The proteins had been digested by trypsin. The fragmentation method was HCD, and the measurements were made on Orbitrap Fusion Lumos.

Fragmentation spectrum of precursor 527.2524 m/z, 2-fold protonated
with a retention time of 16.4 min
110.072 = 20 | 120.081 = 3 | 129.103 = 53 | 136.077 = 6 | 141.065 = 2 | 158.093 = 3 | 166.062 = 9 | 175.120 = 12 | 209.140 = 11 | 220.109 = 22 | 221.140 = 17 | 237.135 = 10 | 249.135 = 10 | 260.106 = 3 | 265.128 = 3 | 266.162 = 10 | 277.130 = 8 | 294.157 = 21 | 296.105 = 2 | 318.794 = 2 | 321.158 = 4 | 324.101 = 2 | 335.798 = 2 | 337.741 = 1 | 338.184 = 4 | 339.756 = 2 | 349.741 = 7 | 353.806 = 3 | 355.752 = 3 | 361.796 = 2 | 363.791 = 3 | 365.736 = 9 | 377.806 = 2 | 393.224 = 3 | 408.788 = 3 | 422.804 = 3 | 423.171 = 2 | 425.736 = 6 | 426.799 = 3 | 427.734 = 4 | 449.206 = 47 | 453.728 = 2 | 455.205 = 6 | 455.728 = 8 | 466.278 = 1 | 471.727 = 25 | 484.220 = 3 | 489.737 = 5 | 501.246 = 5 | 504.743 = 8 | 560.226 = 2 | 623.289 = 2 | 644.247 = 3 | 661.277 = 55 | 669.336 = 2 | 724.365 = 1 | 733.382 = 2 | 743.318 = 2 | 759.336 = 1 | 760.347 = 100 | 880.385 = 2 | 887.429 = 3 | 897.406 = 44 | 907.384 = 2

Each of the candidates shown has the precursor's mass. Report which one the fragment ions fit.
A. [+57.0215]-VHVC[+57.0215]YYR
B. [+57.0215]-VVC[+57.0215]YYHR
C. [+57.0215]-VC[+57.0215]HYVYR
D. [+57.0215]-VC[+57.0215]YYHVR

Candidate A. Match counts for b and y ions: 10 for A, 3 for B, 4 for C and 3 for D.

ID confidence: 90%
Assigned peaks:
mz,ion
110.072,Imm-H
129.103,a1
136.077,Imm-Y
158.093,y1-NH3
175.120,y1
209.140,internal HV-CO
237.135,internal HV
260.106,internal VC[+57.0215]
266.162,a2
277.130,b4++
294.157,b2
296.105,internal C[+57.0215]Y-CO
321.158,y2-NH3
324.101,internal C[+57.0215]Y
338.184,y2
393.224,b3
423.171,internal VC[+57.0215]Y
449.206,y6++
484.220,y3-NH3
501.246,y3
560.226,internal HVC[+57.0215]Y
644.247,y4-NH3
661.277,y4
743.318,y5-NH3
760.347,y5
880.385,y6-NH3
897.406,y6